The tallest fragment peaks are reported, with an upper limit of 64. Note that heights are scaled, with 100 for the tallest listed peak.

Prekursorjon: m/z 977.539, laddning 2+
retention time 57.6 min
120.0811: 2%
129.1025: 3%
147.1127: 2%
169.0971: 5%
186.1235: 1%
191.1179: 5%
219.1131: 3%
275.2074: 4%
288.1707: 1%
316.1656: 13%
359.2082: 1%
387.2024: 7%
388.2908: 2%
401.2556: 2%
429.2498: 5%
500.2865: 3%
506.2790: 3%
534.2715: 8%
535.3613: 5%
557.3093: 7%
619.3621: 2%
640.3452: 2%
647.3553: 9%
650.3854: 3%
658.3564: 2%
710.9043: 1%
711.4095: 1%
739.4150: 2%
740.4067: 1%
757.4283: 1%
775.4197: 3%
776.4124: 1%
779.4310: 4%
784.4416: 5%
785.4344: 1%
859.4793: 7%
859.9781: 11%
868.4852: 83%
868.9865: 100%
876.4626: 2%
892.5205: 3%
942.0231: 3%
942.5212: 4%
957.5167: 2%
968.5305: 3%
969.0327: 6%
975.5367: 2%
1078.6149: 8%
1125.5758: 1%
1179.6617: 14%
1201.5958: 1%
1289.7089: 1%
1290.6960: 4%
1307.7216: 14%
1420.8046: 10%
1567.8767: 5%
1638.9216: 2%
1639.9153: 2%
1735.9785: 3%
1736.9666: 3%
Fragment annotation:
y1 +K: 147.1127
y2 +K: 275.2074
y3 +L: 388.2908
y4 +F: 535.3613
y5 +D: 650.3854
y6 +E: 779.4310
y7 +L: 892.5205
y9 +VS: 1078.6149
y10 +T: 1179.6617
y11 +Q: 1307.7216
y12 +L: 1420.8046
y12(2+): 710.9043
y13 +F: 1567.8767
y13(2+): 784.4416
y14 +A: 1638.9216
y15 +P: 1735.9785
y15(2+): 868.4852
y16(2+) +F: 942.0231
b2 +AF: 219.1131
b3 +P: 316.1656
b4 +A: 387.2024
b5 +F: 534.2715
b6 +L: 647.3553
b7 +Q: 775.4197
b8 +T: 876.4626
b9 +V: 975.5367
y1-H2O: 129.1025
y11-H2O: 1289.7089
y11-NH3: 1290.6960
y15-H2O(2+): 859.4793
y15-NH3(2+): 859.9781
b9-H2O: 957.5167
a2: 191.1179
a3: 288.1707
a4: 359.2082
a5: 506.2790
a6: 619.3621
parent-H2O(2+): 968.5305
parent-NH3(2+): 969.0327
int. PA: 169.0971
int. PAFL: 429.2498
int. PAFLQ: 557.3093
int. PAFLQT: 658.3564
immonium F: 120.0811
y12(2+) isotope: 711.4095
y15(2+) isotope: 868.9865
y16(2+) isotope: 942.5212
y14 isotope: 1639.9153
Call: AFPAFLQTVSLEDFLKK
Est. probability: 99%
Could also be: n/a
Share of listed intensity explained: 95%
Bond coverage: 16 of 16
Measured neutral mass: 1953.063 Da

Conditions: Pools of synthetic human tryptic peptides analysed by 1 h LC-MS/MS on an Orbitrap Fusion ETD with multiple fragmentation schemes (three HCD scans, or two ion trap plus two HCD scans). Experimental condition: run type: standard. Fragmented by HCD. No biological sample was used; the peptides were synthesised.